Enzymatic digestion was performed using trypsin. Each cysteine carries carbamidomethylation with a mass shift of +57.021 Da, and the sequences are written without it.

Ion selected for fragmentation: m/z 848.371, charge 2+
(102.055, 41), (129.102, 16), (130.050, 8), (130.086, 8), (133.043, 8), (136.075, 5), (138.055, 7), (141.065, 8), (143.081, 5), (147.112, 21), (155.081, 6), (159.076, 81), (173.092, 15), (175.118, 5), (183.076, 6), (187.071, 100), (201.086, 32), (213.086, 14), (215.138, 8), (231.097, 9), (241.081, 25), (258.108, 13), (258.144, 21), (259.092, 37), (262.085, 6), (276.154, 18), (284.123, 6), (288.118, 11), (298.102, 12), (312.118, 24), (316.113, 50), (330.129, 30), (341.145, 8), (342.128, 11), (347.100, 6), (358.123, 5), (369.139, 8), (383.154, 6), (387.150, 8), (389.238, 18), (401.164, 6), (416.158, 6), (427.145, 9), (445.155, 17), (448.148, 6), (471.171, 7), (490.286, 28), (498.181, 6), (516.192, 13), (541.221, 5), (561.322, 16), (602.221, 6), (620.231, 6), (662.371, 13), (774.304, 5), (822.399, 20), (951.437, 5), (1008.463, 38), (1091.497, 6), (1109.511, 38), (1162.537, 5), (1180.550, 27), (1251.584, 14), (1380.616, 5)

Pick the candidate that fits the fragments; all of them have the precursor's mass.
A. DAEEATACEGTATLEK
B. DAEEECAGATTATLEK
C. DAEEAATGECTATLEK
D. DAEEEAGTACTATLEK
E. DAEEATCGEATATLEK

C fits best. Ion types: b and y; matched: 14 for A, 11 for B, 17 for C, 12 for D and 13 for E.

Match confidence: firm, 99%
Matched peaks: 187.071 is b_2; 159.076 is a_2; 316.113 is b_3; 102.055 is immonium E; 1008.463 is y_9; 1109.511 is y_10; 259.092 is internal-EE; 201.086 is internal-AE; 330.129 is internal-AEE; 490.286 is y_4; 1180.550 is y_11; 241.081 is internal-EE-H2O; 312.118 is internal-AEE-H2O; 258.144 is y_2-H2O; 147.112 is y_1; 822.399 is y_7; 389.238 is y_3; 276.154 is y_2; 445.155 is b_4; 561.322 is y_5; 129.102 is y_1-H2O; 173.092 is internal-AT; 1251.584 is y_12; 662.371 is y_6; 516.192 is b_5; 298.102 is b_3-H2O; 288.118 is a_3; 427.145 is b_4-H2O; 231.097 is internal-EE-CO; 215.138 is internal-TL; 133.043 is immonium C(cam); 130.086 is y_1-NH3; 262.085 is internal-CT; 401.164 is internal-AEEA; 183.076 is internal-AE-H2O; 448.148 is internal-TGEC; 347.100 is internal-GEC; 155.081 is internal-AT-H2O; 498.181 is b_5-H2O; 1091.497 is y_10-H2O; 951.437 is y_8; 143.081 is internal-AA; 1380.616 is y_13; 1162.537 is y_11-H2O